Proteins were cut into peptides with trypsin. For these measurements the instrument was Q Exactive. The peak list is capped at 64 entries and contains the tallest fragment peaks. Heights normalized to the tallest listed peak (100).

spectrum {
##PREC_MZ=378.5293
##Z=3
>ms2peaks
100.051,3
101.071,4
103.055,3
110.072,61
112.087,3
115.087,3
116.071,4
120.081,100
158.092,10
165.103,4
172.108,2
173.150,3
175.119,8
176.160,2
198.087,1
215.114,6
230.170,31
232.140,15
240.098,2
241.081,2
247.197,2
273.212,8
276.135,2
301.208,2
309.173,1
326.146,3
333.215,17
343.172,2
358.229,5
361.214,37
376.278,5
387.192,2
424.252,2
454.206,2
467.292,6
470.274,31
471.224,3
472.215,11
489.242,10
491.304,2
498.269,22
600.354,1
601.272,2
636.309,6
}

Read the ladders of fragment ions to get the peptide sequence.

Taking the precursor at m/z 378.5293 with its charge of 3+, we get a neutral mass of 1132.566 Da.

Starting from water plus a proton (19.018), the y series reads from the C-terminus:
y1 175.119: +156.101 = R
y2 232.140: +57.021 = G
y4 489.242: +257.102 = maybe A + W, or C(+57.02) + P, or E + Q; order not shown
y5 636.309: +147.067 = F
Last y ion to MH+: 497.26 = maybe H + M, after taking off the terminal +229.16; order not shown

b ions, from the N-terminus, starting at a proton (1.007):
b1 361.214: +360.207 = M with the terminal +229.16
b2 498.269: +137.055 = H

So far the sequence reads (+229.16)-MHF[257.102 Da]GR, with masses in place of the unread parts.

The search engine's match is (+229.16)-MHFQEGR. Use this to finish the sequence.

QE accounts for the 257.102 gap (calc. 257.101).
Peptide mass: 1132.565 Da (calculated).

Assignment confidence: confident, 99%
Assigned peaks:
101.071 → Q immonium
110.072 → H immonium
112.087 → R-NH3 immonium
120.081 → F immonium
158.092 → y1-NH3
175.119 → y1
215.114 → y2-NH3
230.170 → tag ion
232.140 → y2
276.135 → FQ internal
333.215 → a1
343.172 → y3-H2O
361.214 → b1
387.192 → y6(2+)
470.274 → a2
472.215 → y4-NH3
489.242 → y4
498.269 → b2
636.309 → y5